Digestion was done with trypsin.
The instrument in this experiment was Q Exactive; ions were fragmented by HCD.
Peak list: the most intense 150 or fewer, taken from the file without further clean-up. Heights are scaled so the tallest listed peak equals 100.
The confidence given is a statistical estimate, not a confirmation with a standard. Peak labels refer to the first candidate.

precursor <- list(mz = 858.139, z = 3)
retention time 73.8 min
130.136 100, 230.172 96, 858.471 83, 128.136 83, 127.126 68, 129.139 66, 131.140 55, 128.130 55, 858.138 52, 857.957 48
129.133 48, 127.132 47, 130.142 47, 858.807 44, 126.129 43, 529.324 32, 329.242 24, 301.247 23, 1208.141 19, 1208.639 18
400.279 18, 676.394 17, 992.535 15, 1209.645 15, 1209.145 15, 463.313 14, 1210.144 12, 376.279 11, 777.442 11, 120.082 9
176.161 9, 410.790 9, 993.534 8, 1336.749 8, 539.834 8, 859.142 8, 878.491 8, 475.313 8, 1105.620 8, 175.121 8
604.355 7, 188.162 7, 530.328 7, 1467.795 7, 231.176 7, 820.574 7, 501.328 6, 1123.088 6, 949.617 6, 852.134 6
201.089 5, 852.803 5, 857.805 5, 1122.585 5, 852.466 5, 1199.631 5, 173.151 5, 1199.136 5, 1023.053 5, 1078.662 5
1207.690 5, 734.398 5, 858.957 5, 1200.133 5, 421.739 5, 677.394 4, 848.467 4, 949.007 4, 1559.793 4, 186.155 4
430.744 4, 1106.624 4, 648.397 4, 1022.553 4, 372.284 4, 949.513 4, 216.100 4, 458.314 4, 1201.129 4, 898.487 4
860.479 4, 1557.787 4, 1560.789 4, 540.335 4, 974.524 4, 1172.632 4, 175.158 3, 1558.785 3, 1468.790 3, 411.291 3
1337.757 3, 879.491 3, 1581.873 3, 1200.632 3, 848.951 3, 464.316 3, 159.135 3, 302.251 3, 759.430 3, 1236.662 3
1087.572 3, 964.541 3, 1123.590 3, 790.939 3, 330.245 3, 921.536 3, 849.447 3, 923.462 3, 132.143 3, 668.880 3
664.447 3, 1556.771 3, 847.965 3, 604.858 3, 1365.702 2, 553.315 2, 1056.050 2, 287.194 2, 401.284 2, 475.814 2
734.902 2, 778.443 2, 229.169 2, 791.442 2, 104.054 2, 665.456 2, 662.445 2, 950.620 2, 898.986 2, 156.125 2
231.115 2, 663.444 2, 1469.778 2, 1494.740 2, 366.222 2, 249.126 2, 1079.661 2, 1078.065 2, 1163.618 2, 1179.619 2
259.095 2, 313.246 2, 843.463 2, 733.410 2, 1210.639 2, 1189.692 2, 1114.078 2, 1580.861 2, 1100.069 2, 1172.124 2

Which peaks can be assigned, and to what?
104.054 (imm M), 120.082 (imm F), 126.129 (reporter ion), 127.126 (reporter ion), 127.132 (reporter ion), 128.130 (reporter ion), 128.136 (reporter ion), 129.133 (reporter ion), 129.139 (reporter ion), 130.136 (reporter ion), 130.142 (reporter ion), 131.140 (reporter ion), 132.143 (reporter ion iso1), 201.089 (internal AE), 216.100 (internal TN), 230.172 (cleaved tag), 231.115 (internal FT-H2O), 231.176 (cleaved tag iso1), 249.126 (internal FT), 259.095 (internal EE), 301.247 (a1), 302.251 (a1 iso1), 329.242 (b1), 330.245 (b1 iso1), 372.284 (a2), 376.279 (y1), 400.279 (b2), 401.284 (b2 iso1), 410.790 (y3 2+), 411.291 (y3 2+ iso1), 463.313 (y2), 464.316 (y2 iso1), 475.313 (y4 2+), 475.814 (y4 2+ iso1), 501.328 (a3), 529.324 (b3), 530.328 (b3 iso1), 539.834 (y5 2+), 540.335 (y5 2+ iso1), 604.355 (y6 2+), 604.858 (y6 2+ iso1), 648.397 (a4), 668.880 (y7 2+), 676.394 (b4), 677.394 (b4 iso1), 734.398 (y8 2+), 734.902 (y8 2+ iso1), 759.430 (b5-H2O), 777.442 (b5), 778.443 (b5 iso1), 790.939 (y9 2+), 791.442 (y9 2+ iso1), 820.574 (y3), 847.965 (y10 2+), 848.467 (y10 2+ iso1), 852.134 (precursor-H2O 3+), 852.466 (precursor-H2O 3+ iso1), 852.803 (precursor-H2O 3+ iso2), 858.138 (precursor 3+), 858.471 (precursor 3+ iso1), 858.807 (precursor 3+ iso2), 859.142 (precursor 3+ iso3), 860.479 (b6-H2O), 878.491 (b6), 879.491 (b6 iso1), 898.487 (y11 2+), 898.986 (y11 2+ iso1), 949.007 (y12 2+), 949.513 (y12 2+ iso1), 949.617 (y4), 950.620 (y4 iso1), 964.541 (a7), 974.524 (b7-H2O), 992.535 (b7), 993.534 (b7 iso1), 1022.553 (y13 2+), 1023.053 (y13 2+ iso1), 1078.065 (y14-H2O 2+), 1078.662 (y5), 1079.661 (y5 iso1), 1105.620 (b8), 1106.624 (b8 iso1), 1122.585 (y15 2+), 1123.088 (y15 2+ iso1), 1123.590 (y15 2+ iso2), 1189.692 (y6-H2O), 1236.662 (b9), 1336.749 (y7), 1337.757 (y7 iso1), 1365.702 (b10), 1467.795 (y8), 1468.790 (y8 iso1), 1494.740 (b11)

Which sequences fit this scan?
[+229.1629]-VAEFTTNLMEEEEK[+229.1629]SK[+229.1629]
Assignment confidence: confident
Other contenders: nothing close

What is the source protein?
Myosin-9 (Myh9, Q8VDD5, Mus musculus), residues 1001 to 1016.

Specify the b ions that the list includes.
b1, b2, b3, b4, b5, b6, b7, b8, b9, b10 and b11.

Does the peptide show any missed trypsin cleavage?
The number of missed sites is 1: after K14.

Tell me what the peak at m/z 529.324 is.
m/z 529.324 = b3; the first 3 residues (VAE), charge 1+.